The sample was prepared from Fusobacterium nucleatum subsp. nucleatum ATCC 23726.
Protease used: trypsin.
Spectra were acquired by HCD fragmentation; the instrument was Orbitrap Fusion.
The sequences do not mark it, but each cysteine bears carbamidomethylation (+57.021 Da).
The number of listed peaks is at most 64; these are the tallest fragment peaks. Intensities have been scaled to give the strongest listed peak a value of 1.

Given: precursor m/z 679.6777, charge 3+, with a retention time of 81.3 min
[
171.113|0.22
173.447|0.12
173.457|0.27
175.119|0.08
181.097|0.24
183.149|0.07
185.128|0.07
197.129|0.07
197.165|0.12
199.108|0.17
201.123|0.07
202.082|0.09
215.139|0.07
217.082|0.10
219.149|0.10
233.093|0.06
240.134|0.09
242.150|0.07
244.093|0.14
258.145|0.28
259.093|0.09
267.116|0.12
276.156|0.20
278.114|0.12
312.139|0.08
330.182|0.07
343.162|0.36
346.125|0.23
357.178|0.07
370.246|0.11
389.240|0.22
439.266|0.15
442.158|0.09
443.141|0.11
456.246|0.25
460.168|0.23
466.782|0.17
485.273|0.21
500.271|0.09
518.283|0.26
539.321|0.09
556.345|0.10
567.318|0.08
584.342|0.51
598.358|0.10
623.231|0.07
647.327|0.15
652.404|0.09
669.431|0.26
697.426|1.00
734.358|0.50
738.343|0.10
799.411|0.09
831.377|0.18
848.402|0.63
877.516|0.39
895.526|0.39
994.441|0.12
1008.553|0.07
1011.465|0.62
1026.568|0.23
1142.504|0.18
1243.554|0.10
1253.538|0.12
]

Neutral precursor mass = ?
It is 2036.011 Da, since (m/z − 1.00728) × 3 gives that value.

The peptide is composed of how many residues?
The peptide has 17 residues.

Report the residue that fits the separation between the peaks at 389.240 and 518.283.
Gap: 129.043 | Match: glutamate (E) | Residue mass: 129.043

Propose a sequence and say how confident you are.
KIQDVLPTMYNSEEIEK
How sure: firm

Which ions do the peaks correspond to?
171.11 (int. PT-CO); 181.10 (int. PT-H2O); 199.11 (int. PT); 202.08 (int. NS); 217.08 (int. SE); 242.15 (int. IQ); 244.09 (int. QD); 258.15 (y2-H2O); 259.09 (int. EE); 276.16 (y2); 278.11 (int. YN); 343.16 (int. QDV); 346.13 (int. SEE); 357.18 (int. IQD); 370.25 (b3); 389.24 (y3); 439.27 (b8-H2O 2+); 456.25 (int. IQDV); 460.17 (int. NSEE); 485.27 (b4); 500.27 (y4-H2O); 518.28 (y4); 556.35 (a5); 567.32 (b5-NH3); 584.34 (b5); 647.33 (y5); 669.43 (a6); 697.43 (b6); 734.36 (y6); 831.38 (y7-NH3); 848.40 (y7); 877.52 (b8-H2O); 895.53 (b8); 994.44 (y8-NH3); 1008.55 (b9-H2O); 1011.47 (y8); 1026.57 (b9); 1142.50 (y9); 1243.55 (y10)

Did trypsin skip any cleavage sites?
1, on the C-terminal side of K1.

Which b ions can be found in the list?
b3, b4, b5, b6, b8 and b9.